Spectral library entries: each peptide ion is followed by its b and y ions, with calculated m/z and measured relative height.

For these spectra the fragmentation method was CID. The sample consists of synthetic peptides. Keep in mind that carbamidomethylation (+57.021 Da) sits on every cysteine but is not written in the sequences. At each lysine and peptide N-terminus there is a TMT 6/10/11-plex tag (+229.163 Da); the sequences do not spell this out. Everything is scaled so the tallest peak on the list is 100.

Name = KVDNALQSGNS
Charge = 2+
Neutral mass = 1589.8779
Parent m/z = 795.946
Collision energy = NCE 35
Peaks
- 364.146/1 "y4"
- 492.205/4 "y5"
- 493.805/16 "b5^2+"
- 550.347/27 "b6^2+"
- 587.428/10 "b1"
- 605.289/7 "y6"
- 614.377/85 "b7^2+"
- 657.893/34 "b8^2+"
- 676.326/3 "y7"
- 686.497/28 "b2"
- 743.425/100 "b10^2+"
- 801.523/31 "b3"
- 915.566/6 "b4"
- 986.604/12 "b5"
- 1099.688/28 "b6"
- 1227.746/12 "b7"
- 1314.778/1 "b8"
- 1371.800/1 "b9"

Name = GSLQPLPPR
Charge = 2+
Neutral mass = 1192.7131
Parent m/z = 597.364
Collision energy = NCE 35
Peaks
- 175.119/5 "y1"
- 272.172/3 "y2"
- 287.192/4 "b1"
- 369.224/31 "y3"
- 374.224/11 "b2"
- 482.309/3 "y4"
- 487.308/22 "b3"
- 579.361/54 "y5"
- 615.366/76 "b4"
- 707.420/10 "y6"
- 712.419/10 "b5"
- 820.504/11 "y7"
- 825.503/100 "b6"
- 907.536/9 "y8"
- 922.556/2 "b7"
- 1019.609/7 "b8"

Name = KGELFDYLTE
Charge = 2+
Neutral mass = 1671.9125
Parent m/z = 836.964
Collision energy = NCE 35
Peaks
- 517.326/4 "b5^2+"
- 525.255/2 "y4"
- 574.839/100 "b6^2+"
- 587.428/2 "b1"
- 656.371/61 "b7^2+"
- 712.913/58 "b8^2+"
- 763.437/27 "b9^2+"
- 773.492/4 "b3"
- 886.576/3 "b4"
- 1033.645/3 "b5"
- 1148.672/7 "b6"
- 1311.735/4 "b7"
- 1424.819/3 "b8"